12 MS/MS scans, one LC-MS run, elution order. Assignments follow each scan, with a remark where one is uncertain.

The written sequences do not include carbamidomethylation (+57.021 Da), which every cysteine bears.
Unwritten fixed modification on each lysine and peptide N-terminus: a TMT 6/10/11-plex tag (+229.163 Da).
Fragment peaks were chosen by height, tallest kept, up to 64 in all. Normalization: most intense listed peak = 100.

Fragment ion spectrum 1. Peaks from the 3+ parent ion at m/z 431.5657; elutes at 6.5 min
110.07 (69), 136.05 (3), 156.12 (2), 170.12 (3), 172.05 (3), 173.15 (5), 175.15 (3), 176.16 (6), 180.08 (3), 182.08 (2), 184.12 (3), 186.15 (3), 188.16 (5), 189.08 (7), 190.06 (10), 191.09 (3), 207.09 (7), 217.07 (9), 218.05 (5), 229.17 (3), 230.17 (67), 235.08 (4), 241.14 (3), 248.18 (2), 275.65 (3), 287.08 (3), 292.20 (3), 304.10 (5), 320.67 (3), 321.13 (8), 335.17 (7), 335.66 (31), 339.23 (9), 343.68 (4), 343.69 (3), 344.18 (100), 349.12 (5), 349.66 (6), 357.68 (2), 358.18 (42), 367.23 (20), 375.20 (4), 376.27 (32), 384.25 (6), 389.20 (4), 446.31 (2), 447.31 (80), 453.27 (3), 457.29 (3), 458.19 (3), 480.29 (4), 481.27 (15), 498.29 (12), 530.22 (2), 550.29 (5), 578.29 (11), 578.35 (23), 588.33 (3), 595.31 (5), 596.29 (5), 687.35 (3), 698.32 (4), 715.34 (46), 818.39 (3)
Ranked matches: no confident match

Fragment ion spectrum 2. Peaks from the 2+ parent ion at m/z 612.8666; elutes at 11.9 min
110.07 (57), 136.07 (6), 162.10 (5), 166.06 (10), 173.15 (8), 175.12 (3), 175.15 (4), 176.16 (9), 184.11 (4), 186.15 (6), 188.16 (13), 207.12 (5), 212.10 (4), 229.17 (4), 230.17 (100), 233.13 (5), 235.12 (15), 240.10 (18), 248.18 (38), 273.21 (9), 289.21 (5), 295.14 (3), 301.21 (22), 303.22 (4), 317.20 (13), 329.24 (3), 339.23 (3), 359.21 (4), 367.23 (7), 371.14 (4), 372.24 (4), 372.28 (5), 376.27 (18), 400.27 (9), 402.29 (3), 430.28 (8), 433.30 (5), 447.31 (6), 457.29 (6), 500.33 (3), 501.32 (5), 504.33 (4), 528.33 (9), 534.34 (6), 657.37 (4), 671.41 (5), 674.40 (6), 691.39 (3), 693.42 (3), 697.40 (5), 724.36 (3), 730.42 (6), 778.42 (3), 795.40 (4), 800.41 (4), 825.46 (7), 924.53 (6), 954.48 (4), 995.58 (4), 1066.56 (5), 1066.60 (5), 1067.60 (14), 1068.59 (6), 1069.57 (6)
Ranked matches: {"GLQYTGK": 0.70}
Labelled peaks:
110.07 57 n/a
136.07 6 imm Y
162.10 5 n/a
166.06 10 n/a
173.15 8 n/a
175.12 3 n/a
175.15 4 n/a
176.16 9 n/a
184.11 4 n/a
186.15 6 n/a
188.16 13 n/a
207.12 5 n/a
212.10 4 n/a
229.17 4 n/a
230.17 100 whole tag
233.13 5 n/a
235.12 15 n/a
240.10 18 n/a
248.18 38 n/a
273.21 9 n/a
289.21 5 n/a
295.14 3 n/a
301.21 22 n/a
303.22 4 n/a
317.20 13 n/a
329.24 3 n/a
339.23 3 n/a
359.21 4 n/a
367.23 7 n/a
371.14 4 n/a
372.24 4 n/a
372.28 5 a2
376.27 18 y1
400.27 9 b2
402.29 3 n/a
430.28 8 n/a
433.30 5 y2
447.31 6 n/a
457.29 6 n/a
500.33 3 a3
501.32 5 n/a
504.33 4 n/a
528.33 9 b3
534.34 6 y3
657.37 4 n/a
671.41 5 n/a
674.40 6 n/a
691.39 3 b4
693.42 3 n/a
697.40 5 y4
724.36 3 n/a
730.42 6 n/a
778.42 3 n/a
795.40 4 n/a
800.41 4 n/a
825.46 7 y5
924.53 6 n/a
954.48 4 n/a
995.58 4 n/a
1066.56 5 n/a
1066.60 5 n/a
1067.60 14 n/a
1068.59 6 n/a
1069.57 6 n/a

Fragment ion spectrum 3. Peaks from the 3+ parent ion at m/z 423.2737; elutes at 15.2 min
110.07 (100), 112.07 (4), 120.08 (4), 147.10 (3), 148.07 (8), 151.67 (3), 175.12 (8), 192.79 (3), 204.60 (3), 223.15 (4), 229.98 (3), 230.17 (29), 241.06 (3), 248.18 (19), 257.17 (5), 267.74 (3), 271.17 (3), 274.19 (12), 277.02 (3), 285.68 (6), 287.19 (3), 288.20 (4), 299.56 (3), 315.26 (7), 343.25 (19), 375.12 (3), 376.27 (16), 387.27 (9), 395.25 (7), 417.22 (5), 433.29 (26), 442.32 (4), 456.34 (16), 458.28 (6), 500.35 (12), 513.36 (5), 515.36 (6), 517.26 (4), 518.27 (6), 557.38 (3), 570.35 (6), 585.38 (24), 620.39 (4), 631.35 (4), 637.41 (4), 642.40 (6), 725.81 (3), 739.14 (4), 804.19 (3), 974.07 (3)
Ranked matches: {"LIEIHGK": 0.80}
Labelled peaks:
110.07 100 imm H
112.07 4 n/a
120.08 4 n/a
147.10 3 n/a
148.07 8 n/a
151.67 3 n/a
175.12 8 n/a
192.79 3 n/a
204.60 3 n/a
223.15 4 n/a
229.98 3 n/a
230.17 29 whole tag
241.06 3 n/a
248.18 19 n/a
257.17 5 n/a
267.74 3 n/a
271.17 3 n/a
274.19 12 n/a
277.02 3 n/a
285.68 6 y3(2+)
287.19 3 n/a
288.20 4 n/a
299.56 3 n/a
315.26 7 a1
343.25 19 b1
375.12 3 n/a
376.27 16 y1
387.27 9 n/a
395.25 7 n/a
417.22 5 n/a
433.29 26 y2
442.32 4 n/a
456.34 16 b2
458.28 6 n/a
500.35 12 n/a
513.36 5 n/a
515.36 6 n/a
517.26 4 n/a
518.27 6 n/a
557.38 3 a3
570.35 6 y3
585.38 24 b3
620.39 4 n/a
631.35 4 n/a
637.41 4 n/a
642.40 6 n/a
725.81 3 n/a
739.14 4 n/a
804.19 3 n/a
974.07 3 n/a

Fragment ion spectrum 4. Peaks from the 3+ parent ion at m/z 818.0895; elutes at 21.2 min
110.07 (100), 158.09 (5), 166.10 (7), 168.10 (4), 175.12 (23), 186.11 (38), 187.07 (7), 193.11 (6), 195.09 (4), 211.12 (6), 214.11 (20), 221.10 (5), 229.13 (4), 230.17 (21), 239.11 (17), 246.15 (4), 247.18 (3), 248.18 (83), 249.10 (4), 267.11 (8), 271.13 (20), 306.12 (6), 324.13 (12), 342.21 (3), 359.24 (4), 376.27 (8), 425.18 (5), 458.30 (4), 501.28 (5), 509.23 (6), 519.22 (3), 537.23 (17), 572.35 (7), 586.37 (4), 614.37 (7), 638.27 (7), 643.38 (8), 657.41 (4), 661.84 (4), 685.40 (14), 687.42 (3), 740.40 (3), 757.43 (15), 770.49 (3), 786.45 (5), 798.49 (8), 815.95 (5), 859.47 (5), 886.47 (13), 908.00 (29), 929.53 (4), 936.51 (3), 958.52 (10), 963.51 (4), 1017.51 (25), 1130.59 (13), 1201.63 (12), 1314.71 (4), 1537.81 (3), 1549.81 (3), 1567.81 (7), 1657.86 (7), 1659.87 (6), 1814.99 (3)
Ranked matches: unassigned

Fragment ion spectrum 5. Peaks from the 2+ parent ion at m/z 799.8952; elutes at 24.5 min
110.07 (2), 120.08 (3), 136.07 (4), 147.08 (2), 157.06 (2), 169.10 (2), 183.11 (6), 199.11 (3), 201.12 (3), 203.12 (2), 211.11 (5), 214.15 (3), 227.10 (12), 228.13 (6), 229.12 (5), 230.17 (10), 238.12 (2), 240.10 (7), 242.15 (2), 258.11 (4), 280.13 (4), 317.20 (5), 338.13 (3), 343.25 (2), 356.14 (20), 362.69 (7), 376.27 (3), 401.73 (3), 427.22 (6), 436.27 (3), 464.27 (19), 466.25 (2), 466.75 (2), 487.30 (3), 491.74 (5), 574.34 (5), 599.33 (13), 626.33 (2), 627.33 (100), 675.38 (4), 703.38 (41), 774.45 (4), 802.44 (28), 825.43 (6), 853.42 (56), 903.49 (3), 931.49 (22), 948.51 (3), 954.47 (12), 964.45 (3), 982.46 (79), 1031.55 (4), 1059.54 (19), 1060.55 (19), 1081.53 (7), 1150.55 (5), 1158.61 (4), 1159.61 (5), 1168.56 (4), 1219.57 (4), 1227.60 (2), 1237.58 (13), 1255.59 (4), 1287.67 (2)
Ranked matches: unknown

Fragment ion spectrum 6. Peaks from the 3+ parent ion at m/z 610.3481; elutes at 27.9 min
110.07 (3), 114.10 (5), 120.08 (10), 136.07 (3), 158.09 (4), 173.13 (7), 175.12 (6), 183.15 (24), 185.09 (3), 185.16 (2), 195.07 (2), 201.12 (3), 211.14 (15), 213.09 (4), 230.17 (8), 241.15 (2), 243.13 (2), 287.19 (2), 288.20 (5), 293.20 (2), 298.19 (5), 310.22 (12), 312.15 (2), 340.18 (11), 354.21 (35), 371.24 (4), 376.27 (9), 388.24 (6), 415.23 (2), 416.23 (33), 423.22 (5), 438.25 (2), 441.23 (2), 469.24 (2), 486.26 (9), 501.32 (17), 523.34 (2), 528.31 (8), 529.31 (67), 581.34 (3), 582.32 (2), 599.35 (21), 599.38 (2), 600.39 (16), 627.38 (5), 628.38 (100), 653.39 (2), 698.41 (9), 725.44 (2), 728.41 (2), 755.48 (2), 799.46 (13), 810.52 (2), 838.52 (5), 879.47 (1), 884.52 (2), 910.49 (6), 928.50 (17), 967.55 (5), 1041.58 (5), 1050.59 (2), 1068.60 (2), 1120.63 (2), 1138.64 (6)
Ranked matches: no peptide assigned

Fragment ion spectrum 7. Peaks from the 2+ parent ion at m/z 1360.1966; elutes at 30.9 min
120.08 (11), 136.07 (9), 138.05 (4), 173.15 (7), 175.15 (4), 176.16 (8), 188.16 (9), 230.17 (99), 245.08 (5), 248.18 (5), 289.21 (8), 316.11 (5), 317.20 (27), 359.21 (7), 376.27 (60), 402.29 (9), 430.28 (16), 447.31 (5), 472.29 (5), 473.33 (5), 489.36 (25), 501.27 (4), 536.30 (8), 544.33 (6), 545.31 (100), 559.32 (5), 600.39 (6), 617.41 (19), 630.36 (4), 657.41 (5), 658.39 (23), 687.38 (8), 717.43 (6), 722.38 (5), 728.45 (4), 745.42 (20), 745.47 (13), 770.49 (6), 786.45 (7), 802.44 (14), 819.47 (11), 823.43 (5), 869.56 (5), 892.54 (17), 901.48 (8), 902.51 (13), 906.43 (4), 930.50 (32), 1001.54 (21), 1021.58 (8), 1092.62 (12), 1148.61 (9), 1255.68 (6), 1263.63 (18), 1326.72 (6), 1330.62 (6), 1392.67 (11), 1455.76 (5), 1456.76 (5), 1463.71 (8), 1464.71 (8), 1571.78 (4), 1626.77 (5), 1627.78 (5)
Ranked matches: no confident match

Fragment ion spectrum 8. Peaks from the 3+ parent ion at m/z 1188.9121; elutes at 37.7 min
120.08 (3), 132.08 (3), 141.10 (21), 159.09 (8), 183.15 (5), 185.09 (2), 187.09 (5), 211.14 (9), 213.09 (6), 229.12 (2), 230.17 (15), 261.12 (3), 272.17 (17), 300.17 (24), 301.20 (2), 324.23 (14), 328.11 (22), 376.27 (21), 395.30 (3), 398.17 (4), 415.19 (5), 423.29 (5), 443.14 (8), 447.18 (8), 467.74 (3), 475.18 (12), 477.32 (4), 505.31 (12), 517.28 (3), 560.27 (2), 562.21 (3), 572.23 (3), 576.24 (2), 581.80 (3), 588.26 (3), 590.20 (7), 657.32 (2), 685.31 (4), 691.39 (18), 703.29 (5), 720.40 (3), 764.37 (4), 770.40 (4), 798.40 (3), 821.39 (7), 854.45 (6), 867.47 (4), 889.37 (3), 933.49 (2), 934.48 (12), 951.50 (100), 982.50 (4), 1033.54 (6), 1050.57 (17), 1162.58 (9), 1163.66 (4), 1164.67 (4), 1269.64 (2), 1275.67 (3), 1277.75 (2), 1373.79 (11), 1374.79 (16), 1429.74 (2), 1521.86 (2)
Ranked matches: no peptide assigned

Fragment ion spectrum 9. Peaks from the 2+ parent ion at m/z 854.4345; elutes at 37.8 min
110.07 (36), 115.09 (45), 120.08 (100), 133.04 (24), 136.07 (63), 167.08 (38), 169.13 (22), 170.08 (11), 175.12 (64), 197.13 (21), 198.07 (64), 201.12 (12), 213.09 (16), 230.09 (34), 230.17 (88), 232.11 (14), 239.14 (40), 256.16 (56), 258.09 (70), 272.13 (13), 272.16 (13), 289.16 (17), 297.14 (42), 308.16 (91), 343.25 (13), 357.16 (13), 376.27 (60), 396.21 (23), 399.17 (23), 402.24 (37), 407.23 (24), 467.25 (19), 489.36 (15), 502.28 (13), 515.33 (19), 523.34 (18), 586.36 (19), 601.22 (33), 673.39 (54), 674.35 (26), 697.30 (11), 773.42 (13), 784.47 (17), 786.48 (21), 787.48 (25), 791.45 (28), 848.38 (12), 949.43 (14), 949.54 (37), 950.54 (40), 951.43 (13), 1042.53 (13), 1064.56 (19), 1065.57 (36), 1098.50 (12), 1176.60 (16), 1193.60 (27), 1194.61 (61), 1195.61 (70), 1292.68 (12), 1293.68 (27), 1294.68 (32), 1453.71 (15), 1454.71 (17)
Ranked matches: no confident match

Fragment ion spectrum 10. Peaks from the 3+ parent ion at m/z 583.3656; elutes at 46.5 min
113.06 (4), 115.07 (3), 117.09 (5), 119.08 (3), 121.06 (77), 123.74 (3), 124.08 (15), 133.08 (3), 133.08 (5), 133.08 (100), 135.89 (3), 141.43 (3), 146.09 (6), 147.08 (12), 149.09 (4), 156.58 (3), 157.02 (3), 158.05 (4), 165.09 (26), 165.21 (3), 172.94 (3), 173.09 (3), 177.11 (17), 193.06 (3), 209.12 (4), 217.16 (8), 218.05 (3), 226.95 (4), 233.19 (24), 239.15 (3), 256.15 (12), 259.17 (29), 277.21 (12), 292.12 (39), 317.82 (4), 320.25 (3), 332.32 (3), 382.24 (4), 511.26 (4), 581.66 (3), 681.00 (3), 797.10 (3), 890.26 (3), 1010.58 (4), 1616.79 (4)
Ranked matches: no reliable match

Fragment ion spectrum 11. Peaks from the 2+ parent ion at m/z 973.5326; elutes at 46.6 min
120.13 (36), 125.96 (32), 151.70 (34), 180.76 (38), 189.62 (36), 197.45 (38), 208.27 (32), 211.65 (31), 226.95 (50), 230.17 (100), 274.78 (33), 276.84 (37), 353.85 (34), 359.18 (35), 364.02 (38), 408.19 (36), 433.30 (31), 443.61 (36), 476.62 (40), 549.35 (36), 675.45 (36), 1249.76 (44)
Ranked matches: no confident match

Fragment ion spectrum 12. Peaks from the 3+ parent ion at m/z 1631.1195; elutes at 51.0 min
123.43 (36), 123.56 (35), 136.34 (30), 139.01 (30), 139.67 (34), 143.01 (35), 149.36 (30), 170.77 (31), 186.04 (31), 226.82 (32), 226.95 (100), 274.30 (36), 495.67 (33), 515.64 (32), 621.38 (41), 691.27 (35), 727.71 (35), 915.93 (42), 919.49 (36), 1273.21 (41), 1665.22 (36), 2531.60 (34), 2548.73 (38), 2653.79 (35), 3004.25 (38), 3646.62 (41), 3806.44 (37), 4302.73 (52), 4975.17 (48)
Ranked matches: no reliable match

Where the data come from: Protease used: trypsin. Fragmentation was carried out by HCD.